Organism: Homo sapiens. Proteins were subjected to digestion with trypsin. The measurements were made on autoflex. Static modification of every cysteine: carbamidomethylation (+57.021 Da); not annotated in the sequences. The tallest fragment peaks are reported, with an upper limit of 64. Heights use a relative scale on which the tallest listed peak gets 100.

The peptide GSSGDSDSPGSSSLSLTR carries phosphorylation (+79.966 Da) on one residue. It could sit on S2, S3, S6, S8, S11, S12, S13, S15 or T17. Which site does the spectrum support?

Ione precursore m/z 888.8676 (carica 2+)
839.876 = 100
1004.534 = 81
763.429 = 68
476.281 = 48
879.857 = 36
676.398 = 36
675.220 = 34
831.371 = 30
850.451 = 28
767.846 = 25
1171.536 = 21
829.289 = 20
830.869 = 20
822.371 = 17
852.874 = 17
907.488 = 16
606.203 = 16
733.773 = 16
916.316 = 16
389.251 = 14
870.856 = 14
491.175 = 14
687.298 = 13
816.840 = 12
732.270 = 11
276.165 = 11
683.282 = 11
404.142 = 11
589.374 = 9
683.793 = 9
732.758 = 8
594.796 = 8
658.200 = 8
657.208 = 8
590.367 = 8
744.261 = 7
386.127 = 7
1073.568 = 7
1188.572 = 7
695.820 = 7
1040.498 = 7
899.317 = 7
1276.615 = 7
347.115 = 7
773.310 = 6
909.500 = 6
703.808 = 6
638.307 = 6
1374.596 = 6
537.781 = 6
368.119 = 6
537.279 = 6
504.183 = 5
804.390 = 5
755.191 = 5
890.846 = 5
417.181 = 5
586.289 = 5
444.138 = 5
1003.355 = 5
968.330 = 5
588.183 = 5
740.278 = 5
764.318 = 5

The site is S8: GSSGDSDS[Phospho]PGSSSLSLTR. Placement on S8 fits b6 at 491.175, b7 at 606.203 and y11 at 1171.536; placement on S6 does not. The fragment evidence, y8 at 850.451, y9 at 907.488 and y10 at 1004.534, agrees with S8 but not with S11. ion(s): y7 at 763.429, y8 at 850.451 and y10 at 1004.534 | fits: S8 | does not fit: S12.

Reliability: almost certain, 99%
Fragment assignments: 276.165 y2; 386.127 b5-H2O; 389.251 y3; 404.142 b5; 476.281 y4; 491.175 b6; 537.279 y11-H3PO4^2; 537.781 y11-H3PO4^2 isotope; 588.183 b7-H2O; 589.374 y5; 594.796 y12-H3PO4^2; 606.203 b7; 638.307 y13-H3PO4^2; 675.220 b8-H3PO4; 676.398 y6; 687.298 y13^2; 695.820 y14-H3PO4^2; 755.191 b8-H2O; 763.429 y7; 764.318 y15-H2O^2; 767.846 y16-H3PO4^2; 816.840 y16^2; 829.289 b10-H3PO4; 839.876 p-H3PO4^2; 850.451 y8; 879.857 p-H2O^2; 907.488 y9; 916.316 b11-H3PO4; 1003.355 b12-H3PO4; 1004.534 y10; 1073.568 y11-H3PO4; 1171.536 y11; 1188.572 y12-H3PO4